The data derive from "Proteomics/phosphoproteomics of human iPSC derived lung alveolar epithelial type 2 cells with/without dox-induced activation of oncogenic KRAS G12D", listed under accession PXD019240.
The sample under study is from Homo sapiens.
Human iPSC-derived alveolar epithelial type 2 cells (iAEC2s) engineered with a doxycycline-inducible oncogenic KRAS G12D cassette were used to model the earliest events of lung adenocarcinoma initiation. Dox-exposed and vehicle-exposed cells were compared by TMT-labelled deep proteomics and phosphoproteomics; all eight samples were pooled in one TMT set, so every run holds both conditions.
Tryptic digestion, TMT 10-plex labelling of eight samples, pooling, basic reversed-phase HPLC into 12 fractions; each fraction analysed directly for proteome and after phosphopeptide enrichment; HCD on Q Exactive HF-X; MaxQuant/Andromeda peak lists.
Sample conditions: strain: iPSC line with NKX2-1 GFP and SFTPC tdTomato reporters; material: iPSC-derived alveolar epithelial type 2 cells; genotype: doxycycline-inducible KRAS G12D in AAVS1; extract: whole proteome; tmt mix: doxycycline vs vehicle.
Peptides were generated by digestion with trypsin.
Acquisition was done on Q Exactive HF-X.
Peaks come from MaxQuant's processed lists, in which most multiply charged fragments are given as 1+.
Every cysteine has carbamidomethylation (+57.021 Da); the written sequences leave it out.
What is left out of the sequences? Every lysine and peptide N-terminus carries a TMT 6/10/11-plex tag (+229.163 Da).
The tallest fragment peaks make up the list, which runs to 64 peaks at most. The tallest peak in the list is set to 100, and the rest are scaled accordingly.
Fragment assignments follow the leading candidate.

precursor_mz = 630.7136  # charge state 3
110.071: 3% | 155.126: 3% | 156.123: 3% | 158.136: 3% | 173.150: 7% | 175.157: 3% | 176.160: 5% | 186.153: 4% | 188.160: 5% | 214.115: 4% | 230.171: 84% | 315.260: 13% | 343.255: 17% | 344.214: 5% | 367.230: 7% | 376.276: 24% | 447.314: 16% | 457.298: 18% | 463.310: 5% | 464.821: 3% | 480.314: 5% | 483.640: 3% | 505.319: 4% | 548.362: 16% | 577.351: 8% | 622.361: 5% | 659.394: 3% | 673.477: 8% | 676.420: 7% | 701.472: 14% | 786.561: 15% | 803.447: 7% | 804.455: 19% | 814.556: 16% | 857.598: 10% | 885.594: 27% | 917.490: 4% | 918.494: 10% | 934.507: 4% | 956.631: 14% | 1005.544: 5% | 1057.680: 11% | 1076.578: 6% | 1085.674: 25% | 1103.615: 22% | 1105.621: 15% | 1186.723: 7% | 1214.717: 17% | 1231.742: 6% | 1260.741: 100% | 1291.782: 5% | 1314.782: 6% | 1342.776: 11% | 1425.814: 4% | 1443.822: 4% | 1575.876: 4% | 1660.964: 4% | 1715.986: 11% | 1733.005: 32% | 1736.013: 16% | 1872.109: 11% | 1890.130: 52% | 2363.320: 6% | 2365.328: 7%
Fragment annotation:
376.276  y1 +K
447.314  y2 +A
548.362  y3 +T
676.420  y4 +Q
934.507  y6 +EE
1005.544  y7 +A
1076.578  y8 +A
344.214  b1 +N
701.472  b2 +K
814.556  b3 +I
885.594  b4 +A
956.631  b5 +A
1085.674  b6 +E
1214.717  b7 +E
1342.776  b8 +Q
1443.822  b9 +T
659.394  y4-NH3
1425.814  b9-H2O
673.477  a2
786.561  a3
857.598  a4
1057.680  a6
1186.723  a7
1314.782  a8
1890.130  p
230.171  intact tag
Putative peptide: NKIAAEEQTAK
Posterior probability: 99%
Elemental formula: C74[13C]12H147N18[15N]3O25 | Monoisotopic mass: 1889.1191 Da | Matched intensity: 50% | Backbone bonds with an ion: 10 of 10 | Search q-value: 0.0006